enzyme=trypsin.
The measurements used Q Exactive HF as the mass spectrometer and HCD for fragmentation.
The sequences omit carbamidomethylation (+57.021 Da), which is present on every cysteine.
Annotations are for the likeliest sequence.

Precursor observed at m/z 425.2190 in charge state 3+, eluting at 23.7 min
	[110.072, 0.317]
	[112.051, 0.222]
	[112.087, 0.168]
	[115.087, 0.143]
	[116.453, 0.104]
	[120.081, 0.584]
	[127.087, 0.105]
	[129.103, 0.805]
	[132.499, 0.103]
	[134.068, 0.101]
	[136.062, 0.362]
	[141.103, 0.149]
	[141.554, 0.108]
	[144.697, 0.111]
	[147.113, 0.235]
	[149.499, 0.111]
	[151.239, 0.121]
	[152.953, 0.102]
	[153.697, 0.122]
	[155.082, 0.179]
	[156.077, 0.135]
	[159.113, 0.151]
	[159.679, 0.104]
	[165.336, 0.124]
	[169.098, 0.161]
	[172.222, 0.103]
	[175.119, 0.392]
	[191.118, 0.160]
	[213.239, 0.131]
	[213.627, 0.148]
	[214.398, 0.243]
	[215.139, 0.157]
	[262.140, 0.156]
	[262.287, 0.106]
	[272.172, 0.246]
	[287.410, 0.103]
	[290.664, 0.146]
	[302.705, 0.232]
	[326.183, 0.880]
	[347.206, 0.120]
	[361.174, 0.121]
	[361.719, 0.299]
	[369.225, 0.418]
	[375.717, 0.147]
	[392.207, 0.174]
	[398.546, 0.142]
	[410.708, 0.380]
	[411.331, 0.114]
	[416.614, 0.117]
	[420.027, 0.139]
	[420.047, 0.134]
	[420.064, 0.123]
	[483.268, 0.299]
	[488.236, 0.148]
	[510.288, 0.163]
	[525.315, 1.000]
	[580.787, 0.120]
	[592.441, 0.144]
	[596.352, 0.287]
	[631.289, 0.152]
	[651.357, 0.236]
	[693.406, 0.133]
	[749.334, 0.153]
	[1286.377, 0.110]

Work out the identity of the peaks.
y1 +R at 175.12, y2 +P at 272.17, y3 +P at 369.23, y4²⁺ +G at 213.63, y5 +V at 525.32, y6 +A at 596.35, y7 +P at 693.41, y7²⁺ at 347.21, b6 at 749.33, y10-H3PO4²⁺ at 510.29, b4-H3PO4 at 483.27, b5-H3PO4²⁺ at 290.66, b6-H3PO4 at 651.36, b6-H3PO4²⁺ at 326.18, b7-H3PO4²⁺ at 375.72, immonium R-NH3 at 112.09

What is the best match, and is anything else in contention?
RKS[+79.9663]EPAVGPPR (0.99)

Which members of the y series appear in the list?
y1, y2, y3, y4, y5, y6 and y7.